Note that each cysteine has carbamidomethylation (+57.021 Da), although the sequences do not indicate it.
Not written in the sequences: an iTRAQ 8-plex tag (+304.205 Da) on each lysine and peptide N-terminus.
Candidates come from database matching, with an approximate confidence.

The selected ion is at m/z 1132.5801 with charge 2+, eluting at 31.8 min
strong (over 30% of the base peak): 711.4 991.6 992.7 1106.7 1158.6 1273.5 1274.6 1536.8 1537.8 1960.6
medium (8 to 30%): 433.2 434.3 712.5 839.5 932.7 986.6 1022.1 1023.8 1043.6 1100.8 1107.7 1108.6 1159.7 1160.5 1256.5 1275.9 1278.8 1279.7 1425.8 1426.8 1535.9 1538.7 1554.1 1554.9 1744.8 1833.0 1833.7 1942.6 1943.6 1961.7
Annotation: 433.2 -> b1, 711.4 -> b3, 712.5 -> b3 isotope, 839.5 -> b4, 986.6 -> b5, 991.6 -> y6, 992.7 -> y6 isotope, 1043.6 -> b6, 1106.7 -> y7, 1107.7 -> y7 isotope, 1158.6 -> b7, 1159.7 -> b7 isotope, 1256.5 -> b8-NH3, 1273.5 -> b8, 1274.6 -> b8 isotope, 1278.8 -> y9, 1279.7 -> y9 isotope, 1425.8 -> y10, 1535.9 -> y11-H2O, 1536.8 -> y11-NH3, 1537.8 -> y11-NH3 isotope, 1554.1 -> y11, 1554.9 -> y11 isotope
Peptide: QYDQFGDDKNQAAR, 99%
PTMs: only the fixed ones
Calculated monoisotopic mass: 2263.1443 Da
Precursor mass error: +0.6 ppm
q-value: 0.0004
Protein: DnaJ (Hsp40) homolog, subfamily B, member 12 (Dnajb12, Q5FVC4)
Residues: 170-183
Observed mass: 2263.146 Da
Order taken from the database: Y2-D3, K9-R14

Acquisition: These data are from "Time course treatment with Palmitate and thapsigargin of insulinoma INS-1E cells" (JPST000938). Sample from Rattus rattus. Sample details: material: INS-1E insulinoma cells; strain: INS-1E. Proteins were digested with trypsin. Instrument = LTQ Orbitrap Velos; fragmentation = CID. Expect fragment mass errors of up to 0.5 m/z.